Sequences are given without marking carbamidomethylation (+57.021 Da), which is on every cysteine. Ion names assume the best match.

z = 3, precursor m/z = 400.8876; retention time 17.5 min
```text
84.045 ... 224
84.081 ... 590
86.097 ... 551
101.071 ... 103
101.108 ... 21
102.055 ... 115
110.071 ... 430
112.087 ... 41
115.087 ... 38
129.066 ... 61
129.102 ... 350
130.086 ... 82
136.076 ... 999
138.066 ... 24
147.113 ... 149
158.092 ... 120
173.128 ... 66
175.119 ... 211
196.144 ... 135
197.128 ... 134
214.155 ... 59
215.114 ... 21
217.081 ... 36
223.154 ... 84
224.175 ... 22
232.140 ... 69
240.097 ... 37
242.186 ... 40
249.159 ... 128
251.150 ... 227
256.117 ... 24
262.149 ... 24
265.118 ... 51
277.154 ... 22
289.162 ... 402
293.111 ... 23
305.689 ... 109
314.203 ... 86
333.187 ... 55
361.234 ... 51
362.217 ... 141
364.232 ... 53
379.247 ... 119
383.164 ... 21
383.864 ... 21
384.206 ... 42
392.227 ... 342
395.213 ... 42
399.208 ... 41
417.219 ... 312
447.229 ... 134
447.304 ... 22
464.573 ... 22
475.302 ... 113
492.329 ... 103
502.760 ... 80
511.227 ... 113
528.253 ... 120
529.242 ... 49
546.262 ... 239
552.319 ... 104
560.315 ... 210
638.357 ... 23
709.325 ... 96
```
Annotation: 175.119 (y1), 232.140 (y2), 289.162 (y3), 417.219 (y4), 546.262 (y5), 709.325 (y6), 242.186 (b2), 379.247 (b3), 492.329 (b4), 158.092 (y1-NH3), 215.114 (y2-NH3), 399.208 (y4-H2O), 528.253 (y5-H2O), 224.175 (b2-H2O), 361.234 (b3-H2O), 362.217 (b3-NH3), 475.302 (b4-NH3), 384.206 (b6-NH3²⁺), 101.108 (a1), 395.213 (p-NH3³⁺), 223.154 (int(LH-CO)), 249.159 (int(LY-CO)), 251.150 (int(LH)), 265.118 (int(YE-CO)), 277.154 (int(LY)), 293.111 (int(YE)), 364.232 (int(LHL)), 84.045 (imm E-H2O), 84.081 (imm K-NH3), 86.097 (imm L/I), 101.071 (imm Q), 102.055 (imm E), 110.071 (imm H), 112.087 (imm R-NH3), 136.076 (imm Y)
Peptide: KLHLYEQGGR (0.99)
Modified residues: none
Molecular formula: C53H85N17O15
Precursor neutral mass: 1199.641 Da
Order taken from the database: K1-L2

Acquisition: Taxon: Homo sapiens. The sample: method: label-free. Digestion: trypsin. These are HCD spectra.